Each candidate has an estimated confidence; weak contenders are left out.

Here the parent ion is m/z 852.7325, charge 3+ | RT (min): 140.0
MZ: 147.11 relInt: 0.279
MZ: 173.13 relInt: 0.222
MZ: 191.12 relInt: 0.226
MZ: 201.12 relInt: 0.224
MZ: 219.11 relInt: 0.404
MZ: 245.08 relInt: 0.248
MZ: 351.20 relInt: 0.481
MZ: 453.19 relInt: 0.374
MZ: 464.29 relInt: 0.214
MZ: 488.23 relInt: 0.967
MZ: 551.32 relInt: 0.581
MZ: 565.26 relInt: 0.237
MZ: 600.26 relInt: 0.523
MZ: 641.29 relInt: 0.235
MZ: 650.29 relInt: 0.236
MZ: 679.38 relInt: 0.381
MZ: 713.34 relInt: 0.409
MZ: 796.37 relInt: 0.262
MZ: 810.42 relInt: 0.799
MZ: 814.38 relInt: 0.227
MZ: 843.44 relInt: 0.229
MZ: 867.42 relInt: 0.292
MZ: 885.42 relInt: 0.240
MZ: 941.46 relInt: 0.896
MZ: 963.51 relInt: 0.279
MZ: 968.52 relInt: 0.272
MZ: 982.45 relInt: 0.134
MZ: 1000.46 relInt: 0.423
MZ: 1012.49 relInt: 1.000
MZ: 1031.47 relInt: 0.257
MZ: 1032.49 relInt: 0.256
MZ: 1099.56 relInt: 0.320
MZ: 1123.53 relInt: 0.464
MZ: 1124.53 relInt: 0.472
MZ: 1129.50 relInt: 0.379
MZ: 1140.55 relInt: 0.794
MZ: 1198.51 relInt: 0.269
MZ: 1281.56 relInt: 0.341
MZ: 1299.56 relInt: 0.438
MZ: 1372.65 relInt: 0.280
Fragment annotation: 147.11 y1 | 351.20 y3 | 464.29 y4 | 551.32 y5 | 679.38 y6 | 810.42 y7 | 941.46 y8 | 1012.49 y9 | 1140.55 y10 | 453.19 b3 | 600.26 b4 | 713.34 b5 | 814.38 b6 | 885.42 b7 | 1000.46 b8 | 1129.50 b9 | 565.26 b9^2+ | 1123.53 y10-NH3 | 796.37 b6-H2O | 867.42 b7-H2O | 982.45 b8-H2O | 1198.51 b10-H2O | 1299.56 b11-H2O | 650.29 b11-H2O^2+ | 173.13 int TV-CO | 201.12 int TV | 245.08 int DE | 1124.53 y10-NH3 isotope
What it could be:
* EWHFITADESTVQAMMQSLGFK (confidence 0.99)
Formula: C114H170N28O35S2 | Precursor error: -2.7 ppm | Source protein: SCO1/SenC family protein (Bd0285, Q6MR16) | Neutral mass: 2555.176 Da

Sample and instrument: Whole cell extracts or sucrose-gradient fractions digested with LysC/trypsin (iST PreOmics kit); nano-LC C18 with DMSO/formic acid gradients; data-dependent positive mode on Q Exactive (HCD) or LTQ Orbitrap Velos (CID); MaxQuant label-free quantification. Recorded for this sample: organism: Bdellovibrio bacteriovorus; material: cells; extract: whole cell extract; method: Q Exactive, HCD, 120 min gradient. Proteolysis: trypsin. Spectra were acquired by HCD fragmentation.